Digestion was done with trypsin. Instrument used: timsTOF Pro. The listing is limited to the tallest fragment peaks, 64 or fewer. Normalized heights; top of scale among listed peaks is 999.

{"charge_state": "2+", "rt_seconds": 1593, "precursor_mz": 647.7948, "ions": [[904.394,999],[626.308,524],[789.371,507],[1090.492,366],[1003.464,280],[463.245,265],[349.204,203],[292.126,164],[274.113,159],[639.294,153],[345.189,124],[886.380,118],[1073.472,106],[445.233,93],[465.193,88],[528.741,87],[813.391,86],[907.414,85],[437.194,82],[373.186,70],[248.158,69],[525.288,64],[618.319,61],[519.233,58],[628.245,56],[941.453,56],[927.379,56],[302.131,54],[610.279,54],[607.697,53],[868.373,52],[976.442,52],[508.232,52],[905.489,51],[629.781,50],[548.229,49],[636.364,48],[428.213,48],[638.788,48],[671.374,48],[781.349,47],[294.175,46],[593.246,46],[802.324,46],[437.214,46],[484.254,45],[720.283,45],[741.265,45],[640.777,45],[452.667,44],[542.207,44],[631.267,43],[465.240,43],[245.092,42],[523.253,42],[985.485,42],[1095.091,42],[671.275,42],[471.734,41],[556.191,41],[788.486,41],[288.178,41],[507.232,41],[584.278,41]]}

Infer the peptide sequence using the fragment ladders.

Precursor m/z = 647.7948, charge = 2+, neutral mass = 1293.575 Da.

From a start of water plus a proton (19.018), the y ions read from the C-terminal end:
y2 248.158: +229.140 = tentatively K + T, order unknown
y3 349.204: +101.046 = T
y4 463.245: +114.041 = N
y5 626.308: +163.063 = Y
y6 789.371: +163.063 = Y
y7 904.394: +115.023 = D
y8 1003.464: +99.070 = V
y9 1090.492: +87.028 = S
Whole peptide (MH+) minus the last y ion: 204.09 = tentatively F + G, order unknown

That gives <gap 204.09>SVDYYNT<gap 229.140>; these steps do not settle the rest.

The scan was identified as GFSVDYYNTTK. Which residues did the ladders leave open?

204.09: GF, 204.090 by calculation
229.140: TK, 229.143 by calculation
The peptide's calculated mass is 1293.588 Da.

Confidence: 99%
Annotation: {"y2": 248.158, "b3-H2O": 274.113, "b3": 292.126, "SVD internal": 302.131, "y3": 349.204, "b4-H2O": 373.186, "y4-H2O": 445.233, "y4": 463.245, "SVDY internal": 465.193, "y10-H2O++": 610.279, "y5": 626.308, "p-H2O++": 638.788, "y6": 789.371, "y7-H2O": 886.380, "y7": 904.394, "y8": 1003.464, "y9-NH3": 1073.472, "y9": 1090.492}